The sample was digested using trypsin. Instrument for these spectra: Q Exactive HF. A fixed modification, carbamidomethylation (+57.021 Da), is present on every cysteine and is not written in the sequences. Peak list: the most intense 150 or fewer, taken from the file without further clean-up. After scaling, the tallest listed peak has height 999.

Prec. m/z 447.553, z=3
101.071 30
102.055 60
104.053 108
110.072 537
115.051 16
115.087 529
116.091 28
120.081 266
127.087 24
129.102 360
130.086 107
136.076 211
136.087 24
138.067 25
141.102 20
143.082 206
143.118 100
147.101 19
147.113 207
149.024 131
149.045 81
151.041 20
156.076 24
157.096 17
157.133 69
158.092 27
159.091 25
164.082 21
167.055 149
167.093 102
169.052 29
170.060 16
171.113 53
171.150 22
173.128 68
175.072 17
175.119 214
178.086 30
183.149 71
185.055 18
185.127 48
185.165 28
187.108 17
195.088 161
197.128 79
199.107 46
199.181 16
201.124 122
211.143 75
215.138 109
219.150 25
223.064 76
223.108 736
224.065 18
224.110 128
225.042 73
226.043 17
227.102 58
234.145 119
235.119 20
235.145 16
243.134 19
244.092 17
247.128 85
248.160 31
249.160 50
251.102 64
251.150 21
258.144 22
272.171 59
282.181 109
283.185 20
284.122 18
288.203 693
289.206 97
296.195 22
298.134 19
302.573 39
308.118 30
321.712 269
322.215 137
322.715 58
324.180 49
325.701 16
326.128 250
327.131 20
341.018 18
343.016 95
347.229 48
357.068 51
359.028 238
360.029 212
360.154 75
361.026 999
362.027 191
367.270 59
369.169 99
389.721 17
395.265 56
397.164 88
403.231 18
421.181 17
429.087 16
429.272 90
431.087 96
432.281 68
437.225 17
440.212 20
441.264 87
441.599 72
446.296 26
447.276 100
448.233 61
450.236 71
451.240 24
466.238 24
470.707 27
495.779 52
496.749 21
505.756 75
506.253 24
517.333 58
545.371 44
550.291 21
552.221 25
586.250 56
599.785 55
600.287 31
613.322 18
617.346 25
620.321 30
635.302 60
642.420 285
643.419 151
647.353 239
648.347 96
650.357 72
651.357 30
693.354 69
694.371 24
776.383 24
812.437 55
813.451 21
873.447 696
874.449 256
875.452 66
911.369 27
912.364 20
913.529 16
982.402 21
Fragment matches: 175.119 y1, 288.203 y2, 403.231 y3, 550.291 y4, 647.353 y5, 324.180 y5²⁺, 776.383 y6, 873.447 y7, 437.225 y7²⁺, 505.756 y8²⁺, 599.785 y10²⁺, 635.302 y11²⁺, 143.082 b2, 158.092 y1-NH3, 496.749 y8-H2O²⁺, 115.087 a2, 326.128 int MGH, 360.154 int PFD, 397.164 int AMGH, 421.181 int GHPE, 586.250 int PEPFD, 102.055 imm. E, 104.053 imm. M, 110.072 imm. H, 120.081 imm. F, 116.091 a2+i, 289.206 y2+i, 327.131 int MGH+i, 506.253 y8²⁺+i, 600.287 y10²⁺+i, 874.449 y7+i, 875.452 y7+2i
Sequence: AAMGHPEPFDLR, high
Modified residues: none
Elemental formula: C59H89N17O17S
Calculated monoisotopic mass: 1339.6343 Da
Explained intensity: 35%
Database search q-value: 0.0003